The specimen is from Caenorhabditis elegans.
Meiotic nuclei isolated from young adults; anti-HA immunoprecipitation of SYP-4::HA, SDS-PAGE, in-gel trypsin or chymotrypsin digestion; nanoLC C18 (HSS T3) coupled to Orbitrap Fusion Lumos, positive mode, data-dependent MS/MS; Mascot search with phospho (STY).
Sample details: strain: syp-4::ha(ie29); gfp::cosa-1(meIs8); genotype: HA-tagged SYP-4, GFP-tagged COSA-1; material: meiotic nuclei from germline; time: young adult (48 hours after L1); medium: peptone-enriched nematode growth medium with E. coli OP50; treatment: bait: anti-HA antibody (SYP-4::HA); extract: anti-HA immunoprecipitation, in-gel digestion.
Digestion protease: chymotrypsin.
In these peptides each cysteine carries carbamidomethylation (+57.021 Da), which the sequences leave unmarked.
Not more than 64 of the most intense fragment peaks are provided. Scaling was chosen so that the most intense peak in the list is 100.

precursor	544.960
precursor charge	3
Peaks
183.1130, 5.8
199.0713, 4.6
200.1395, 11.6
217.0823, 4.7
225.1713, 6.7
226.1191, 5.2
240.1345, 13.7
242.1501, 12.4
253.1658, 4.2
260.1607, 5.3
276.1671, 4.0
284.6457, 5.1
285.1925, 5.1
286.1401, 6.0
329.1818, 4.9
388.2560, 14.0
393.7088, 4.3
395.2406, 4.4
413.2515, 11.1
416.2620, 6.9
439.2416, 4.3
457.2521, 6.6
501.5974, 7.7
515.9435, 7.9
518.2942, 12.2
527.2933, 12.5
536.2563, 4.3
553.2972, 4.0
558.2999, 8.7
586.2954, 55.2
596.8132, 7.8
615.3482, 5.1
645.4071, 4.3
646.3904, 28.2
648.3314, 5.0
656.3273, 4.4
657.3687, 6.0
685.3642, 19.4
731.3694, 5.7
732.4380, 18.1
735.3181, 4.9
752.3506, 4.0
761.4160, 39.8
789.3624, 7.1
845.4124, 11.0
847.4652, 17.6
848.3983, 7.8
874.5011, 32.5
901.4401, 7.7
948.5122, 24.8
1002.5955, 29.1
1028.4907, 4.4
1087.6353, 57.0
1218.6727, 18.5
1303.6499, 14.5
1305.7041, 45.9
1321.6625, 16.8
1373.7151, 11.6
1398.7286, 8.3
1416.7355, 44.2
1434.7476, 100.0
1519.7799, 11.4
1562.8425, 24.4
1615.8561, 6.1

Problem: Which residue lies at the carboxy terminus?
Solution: Leucine or isoleucine [L/I].

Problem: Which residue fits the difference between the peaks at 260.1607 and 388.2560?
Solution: Here the gap is 128.0953, a match for lysine (K) with its residue mass of 128.0950.

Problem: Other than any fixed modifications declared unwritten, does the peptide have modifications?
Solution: No reportable modification.

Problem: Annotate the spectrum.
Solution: y2-H2O at 242.1501, y2 at 260.1607, b5-H2O++ at 284.6457, y3 at 388.2560, b7++ at 393.7088, b4-H2O at 439.2416, b4 at 457.2521, b10-H2O++ at 536.2563, a5 at 558.2999, b5 at 586.2954, y5 at 645.4071, a6 at 657.3687, b6 at 685.3642, y6 at 732.4380, y7 at 847.4652, b8 at 901.4401, y8 at 948.5122, b12 at 1373.7151

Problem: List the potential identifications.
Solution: RQATEVTDSTRKQL
Reliability: 99%